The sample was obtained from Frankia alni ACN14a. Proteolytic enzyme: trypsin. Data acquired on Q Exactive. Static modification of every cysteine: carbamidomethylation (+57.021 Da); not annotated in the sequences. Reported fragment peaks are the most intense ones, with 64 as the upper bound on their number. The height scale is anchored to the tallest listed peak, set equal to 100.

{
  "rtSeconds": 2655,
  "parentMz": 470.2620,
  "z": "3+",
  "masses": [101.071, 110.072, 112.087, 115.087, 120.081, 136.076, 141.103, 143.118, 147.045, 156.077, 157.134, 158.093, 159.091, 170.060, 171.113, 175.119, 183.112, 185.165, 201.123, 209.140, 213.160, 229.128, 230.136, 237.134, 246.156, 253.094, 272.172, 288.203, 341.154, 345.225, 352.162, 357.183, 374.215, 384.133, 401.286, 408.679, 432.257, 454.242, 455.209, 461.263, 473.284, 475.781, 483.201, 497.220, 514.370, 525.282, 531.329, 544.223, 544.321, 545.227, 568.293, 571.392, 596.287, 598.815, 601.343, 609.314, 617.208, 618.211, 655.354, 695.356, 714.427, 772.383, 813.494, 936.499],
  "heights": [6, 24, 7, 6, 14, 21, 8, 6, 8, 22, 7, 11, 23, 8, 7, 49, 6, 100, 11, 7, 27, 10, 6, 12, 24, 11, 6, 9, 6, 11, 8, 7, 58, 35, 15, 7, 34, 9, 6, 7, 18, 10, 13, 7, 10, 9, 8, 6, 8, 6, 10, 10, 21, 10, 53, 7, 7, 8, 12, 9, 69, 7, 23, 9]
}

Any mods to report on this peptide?
Modifications to report: none.

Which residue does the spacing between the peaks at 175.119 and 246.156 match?
The peaks are 71.037 apart, matching alanine (A) with residue mass 71.037.

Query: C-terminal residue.
The residue is arginine (R).

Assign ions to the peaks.
175.119 → y1 +R
246.156 → y2 +A
374.215 → y4 +GA
473.284 → y5 +V
544.321 → y6 +A
601.343 → y7 +G
714.427 → y8 +L
813.494 → y9 +V
475.781 → y10²⁺ +H
598.815 → y12²⁺ +MD
655.354 → y13²⁺ +L
213.160 → b2 +VL
596.287 → b5 +MDH
695.356 → b6 +V
936.499 → b9 +LGA
158.093 → y1-NH3
229.128 → y2-NH3
185.165 → a2
568.293 → a5
143.118 → int. LG-CO
171.113 → int. LG
209.140 → int. HV-CO
237.134 → int. HV
253.094 → int. DH
352.162 → int. DHV
384.133 → int. MDH
483.201 → int. MDHV
497.220 → int. LMDH
110.072 → immonium H
112.087 → immonium R-NH3

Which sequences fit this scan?
VLMDHVLGAVGAAR - almost certain

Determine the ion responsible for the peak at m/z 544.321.
You are looking at y6 at m/z 544.321, which corresponds to the last 6 residues (AVGAAR), charge 1+.

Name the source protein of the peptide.
Phosphatase (FRAAL3584, Q0RJT3), residues 128 to 141.

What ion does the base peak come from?
m/z 185.165, ion a2, the first 2 residues (VL), charge 1+, minus CO.

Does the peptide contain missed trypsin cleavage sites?
Missed sites: 0.